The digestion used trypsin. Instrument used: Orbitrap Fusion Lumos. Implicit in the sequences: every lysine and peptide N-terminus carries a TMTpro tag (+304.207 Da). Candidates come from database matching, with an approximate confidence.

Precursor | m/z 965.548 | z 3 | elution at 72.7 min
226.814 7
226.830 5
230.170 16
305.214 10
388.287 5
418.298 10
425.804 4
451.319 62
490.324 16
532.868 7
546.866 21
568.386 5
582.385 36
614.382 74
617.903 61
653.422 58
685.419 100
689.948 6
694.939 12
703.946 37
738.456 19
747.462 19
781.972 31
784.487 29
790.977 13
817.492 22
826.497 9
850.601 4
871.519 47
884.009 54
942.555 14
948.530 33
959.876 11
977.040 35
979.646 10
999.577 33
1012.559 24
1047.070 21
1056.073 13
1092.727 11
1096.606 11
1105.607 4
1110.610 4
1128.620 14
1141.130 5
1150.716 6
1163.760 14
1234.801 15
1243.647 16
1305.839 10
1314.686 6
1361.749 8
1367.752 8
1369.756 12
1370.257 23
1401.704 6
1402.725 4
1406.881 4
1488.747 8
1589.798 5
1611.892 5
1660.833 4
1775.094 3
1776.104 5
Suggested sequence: LKELAAATSSADEGASVAYK (confidence 0.99)
Chemical formula: C109[13C]21H215N25[15N]6O41
Matched intensity: 90%
Bond coverage: 19 of 19
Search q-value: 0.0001
Measured neutral mass: 2893.622 Da
Assigned peaks:
685.419 y3
614.382 y2
451.319 y1
617.903 b6^2
653.422 b7^2
884.009 b12^2
871.519 y5
703.946 b8^2
582.385 b5^2
977.040 b14^2
999.577 y7
948.530 b13^2
781.972 b10-H2O^2
784.487 y4
1012.559 b15^2
817.492 b11-H2O^2
546.866 b4^2
1047.070 b16-H2O^2
738.456 b9-H2O^2
747.462 b9^2
490.324 b3^2
1243.647 y9
1234.801 b6
1163.760 b5
1128.620 y8
942.555 y6
1056.073 b16^2
790.977 b10^2
694.939 b8-H2O^2
1096.606 b17-H2O^2
1092.727 b4
959.876 precursor-NH3^3
418.298 b1
305.214 cleaved tag
1305.839 b7
979.646 b3
826.497 b11^2
1488.747 y12
1401.704 y11
1314.686 y10
1589.798 y13
1141.130 b18^2
425.804 b2^2
850.601 b2
1110.610 y8-H2O
1660.833 y14
1105.607 b17^2
1406.881 b8